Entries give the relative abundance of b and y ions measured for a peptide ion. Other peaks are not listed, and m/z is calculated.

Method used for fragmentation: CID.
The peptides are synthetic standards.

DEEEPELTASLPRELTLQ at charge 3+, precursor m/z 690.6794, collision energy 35
245.077 8 b2
260.160 15 y2
361.208 15 y3
374.119 11 b3
380.222 4 y6++
428.748 11 y7++
474.292 3 y4
485.290 8 y8++
503.162 19 b4
564.325 20 y10++
600.215 78 b5
603.335 21 y5
614.848 13 y11++
671.390 999 y12++
729.257 8 b6
734.352 17 b13++
759.436 7 y6
784.438 49 y14++
798.873 21 b14++
842.341 17 b7
848.959 20 y15++
855.415 113 b15++
856.489 115 y7
905.939 81 b16++
913.481 67 y16++
943.389 11 b8
969.573 15 y8
1014.426 3 b9
1056.605 9 y9
1101.458 6 b10
1127.642 3 y10
1214.542 7 b11
1567.869 1 y14

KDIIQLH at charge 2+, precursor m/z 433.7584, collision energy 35
156.077 999 y1
244.129 98 b2
269.161 249 y2
299.682 34 b5++
312.197 89 y5++
356.224 110 b6++
357.213 285 b3
397.219 300 y3
470.297 239 b4
510.303 384 y4
598.356 190 b5
623.388 391 y5
711.440 698 b6
738.414 768 y6

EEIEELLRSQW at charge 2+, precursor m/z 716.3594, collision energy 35
205.097 60 y1
259.092 105 b2
333.156 70 y2
345.190 8 y5++
372.177 244 b3
420.188 292 y3
466.253 17 y7++
501.219 67 b4
506.769 159 b8++
550.285 80 b9++
576.289 999 y4
587.317 126 y9++
614.314 473 b10++
630.262 124 b5
651.838 31 y10++
689.373 528 y5
743.346 235 b6
802.457 246 y6
856.430 442 b7
931.500 186 y7
1012.531 773 b8
1060.542 173 y8
1099.563 213 b9
1173.626 54 y9
1227.622 455 b10
1302.669 2 y10

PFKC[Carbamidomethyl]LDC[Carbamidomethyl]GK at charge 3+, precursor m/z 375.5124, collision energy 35
147.113 12 y1
182.586 2 y3++
187.115 5 b3++
204.134 11 y2
240.100 7 y4++
245.128 44 b2
267.131 36 b4++
296.642 9 y5++
323.673 44 b5++
364.165 275 y3
381.186 36 b6++
440.704 260 y7++
461.202 30 b7++
479.192 180 y4
489.712 42 b8++
514.239 999 y8++
533.254 18 b4
592.276 67 y5
646.338 8 b5
752.307 134 y6
761.365 12 b6
880.402 1 y7

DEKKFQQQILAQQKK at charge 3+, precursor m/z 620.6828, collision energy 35
187.090 11 b3++
202.137 1 y3++
245.077 66 b2
251.137 5 b4++
266.166 4 y4++
275.208 34 y2
301.685 21 y5++
358.227 52 y6++
373.172 22 b3
388.701 13 b6++
403.266 45 y3
414.769 34 y7++
452.730 64 b7++
478.798 24 y8++
501.267 69 b4
516.759 90 b8++
531.325 107 y4
542.827 66 y9++
573.301 140 b9++
602.362 621 y5
606.857 39 y10++
629.843 17 b10++
648.335 70 b5
665.362 60 b11++
680.391 417 y11++
715.446 999 y6
729.391 66 b12++
744.438 762 y12++
776.394 86 b6
793.420 147 b13++
808.486 490 y13++
828.530 341 y7
857.468 371 b14++
904.452 44 b7
956.589 78 y8
1032.511 20 b8
1084.647 20 y9
1145.595 38 b9
1212.706 2 y10
1258.679 20 b10
1329.716 10 b11
1359.774 3 y11
1457.775 11 b12

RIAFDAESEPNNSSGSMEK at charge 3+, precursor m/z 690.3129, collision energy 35
204.102 4 y3++
270.192 10 b2
276.128 14 y5++
276.155 14 y2
302.166 5 b5++
337.685 9 b6++
341.230 19 b3
363.160 4 y7++
402.206 50 b7++
407.196 26 y3
420.182 5 y8++
445.722 54 b8++
477.203 9 y9++
488.298 31 b4
494.228 17 y4
510.243 74 b9++
525.730 999 y10++
551.249 55 y5
558.770 13 b10++
590.251 81 y11++
603.325 45 b5
615.791 55 b11++
633.767 124 y12++
638.281 67 y6
672.813 201 b12++
674.362 82 b6
698.288 4 y13++
716.329 100 b13++
725.313 70 y7
733.807 18 y14++
759.845 34 b14++
788.355 23 b15++
791.320 9 y15++
803.405 172 b7
831.871 18 b16++
839.356 49 y8
864.854 10 y16++
890.437 69 b8
897.392 46 b17++
900.373 7 y17++
953.399 42 y9
961.913 113 b18++
1019.479 398 b9
1050.452 421 y10
1116.532 1 b10
1179.495 16 y11
1230.575 2 b11
1266.527 9 y12
1395.569 1 y13

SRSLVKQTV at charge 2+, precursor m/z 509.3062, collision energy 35
219.134 174 y2
222.632 3 b4++
238.147 3 y4++
244.140 62 b2
272.166 8 b5++
331.172 34 b3
336.214 36 b6++
344.224 76 y6++
347.193 93 y3
400.243 455 b7++
444.257 145 b4
450.767 828 b8++
475.287 286 y4
543.325 879 b5
574.356 40 y5
671.420 999 b6
687.440 23 y6
774.472 58 y7
799.478 343 b7
900.526 21 b8
930.573 2 y8

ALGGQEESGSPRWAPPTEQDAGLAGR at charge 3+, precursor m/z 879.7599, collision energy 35
272.664 1 y6++
299.171 4 b4
303.178 12 y3
394.206 3 y8++
416.262 8 y4
427.230 25 b5
458.728 6 y9++
473.283 18 y5
509.252 7 y10++
544.320 73 y6
556.273 29 b6
557.778 40 y11++
585.281 3 b12++
606.304 999 y12++
641.823 31 y13++
659.347 23 y7
678.321 48 b13++
685.315 26 b7
713.839 320 b14++
734.863 5 y14++
762.365 79 b15++
772.347 32 b8
787.406 99 y8
810.892 22 b16++
812.913 54 y15++
829.369 15 b9
861.416 453 b17++
861.440 453 y16++
904.956 72 y17++
916.401 69 b10
916.448 69 y9
933.466 197 y18++
976.982 177 y19++
989.966 12 b19++
1013.453 2 b11
1017.496 22 y10
1041.504 220 y20++
1047.480 20 b20++
1082.998 20 b21++
1106.025 268 y21++
1111.509 5 b22++
1114.549 77 y11
1168.051 25 b23++
1170.054 46 y22++
1211.601 478 y12
1227.076 285 y24++
1282.639 19 y13
1283.618 12 y25++
1355.634 7 b13
1426.671 329 b14

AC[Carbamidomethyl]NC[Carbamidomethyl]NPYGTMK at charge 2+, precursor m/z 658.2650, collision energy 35
232.075 186 b2
278.153 112 y2
300.147 7 y5++
346.118 42 b3
379.201 94 y3
436.222 322 y4
485.710 16 y8++
506.149 180 b4
542.731 157 y9++
599.286 62 y5
620.192 263 b5
622.746 260 y10++
696.339 901 y6
717.244 27 b6
810.381 450 y7
880.308 135 b7
937.329 126 b8
970.412 333 y8
1038.377 120 b9
1084.455 999 y9
1169.417 82 b10
1244.486 1 y10

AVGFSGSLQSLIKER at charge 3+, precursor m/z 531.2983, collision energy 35
171.113 32 b2
175.119 1 y1
216.632 1 y3++
228.134 7 b3
273.174 2 y4++
304.162 1 y2
329.716 1 y5++
373.232 2 y6++
375.203 12 b4
432.257 1 y3
437.261 2 y7++
462.235 8 b5
493.803 2 y8++
519.256 6 b6
537.319 3 y9++
545.341 1 y4
565.830 31 y10++
606.288 1 b7
609.346 71 y11++
644.867 1 b13++
658.425 2 y5
682.880 22 y12++
711.391 999 y13++
719.372 1 b8
745.457 1 y6
760.925 5 y14++
847.431 1 b9
873.515 1 y7
934.463 1 b10
986.599 1 y8
1047.547 1 b11
1073.631 1 y9
1160.631 1 b12

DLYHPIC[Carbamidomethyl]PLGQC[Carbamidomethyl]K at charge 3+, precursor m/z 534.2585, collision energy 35
154.075 1 y2++
218.105 1 y3++
229.118 93 b2
246.615 4 y4++
265.124 2 b4++
303.157 5 y5++
307.143 7 y2
351.684 395 y6++
370.192 15 b6++
392.182 13 b3
431.699 112 y7++
435.202 84 y3
450.208 484 b7++
488.241 13 y8++
492.223 408 y4
498.734 100 b8++
529.241 4 b4
555.276 212 b9++
583.787 41 b10++
605.297 90 y10++
605.308 90 y5
626.293 5 b5
686.829 999 y11++
702.360 514 y6
727.831 21 b12++
739.377 83 b6
743.371 11 y12++
862.391 13 y7
899.408 202 b7
975.475 1 y8
996.461 2 b8
1072.528 15 y9
1109.545 3 b9

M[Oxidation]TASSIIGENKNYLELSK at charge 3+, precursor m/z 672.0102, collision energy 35
234.145 19 y2
249.090 83 b2
295.181 21 y5++
320.127 22 b3
347.229 36 y3
376.713 13 y6++
407.159 10 b4
476.271 24 y4
497.782 35 y8++
554.803 137 y9++
574.784 25 b11++
589.356 83 y5
607.276 26 b6
619.325 24 y10++
631.806 23 b12++
647.836 207 y11++
704.378 286 y12++
713.338 6 b13++
720.360 25 b7
752.419 39 y6
760.920 146 y13++
777.381 23 b8
804.436 235 y14++
834.401 31 b15++
847.952 999 y15++
866.462 76 y7
883.470 809 y16++
890.943 20 b16++
906.424 16 b9
933.994 207 y17++
934.459 207 b17++
994.557 4 y8
1020.467 3 b10
1108.600 9 y9
1148.562 5 b11
1262.604 2 b12
1294.664 3 y11
1407.748 5 y12
1425.668 2 b13
1520.832 2 y13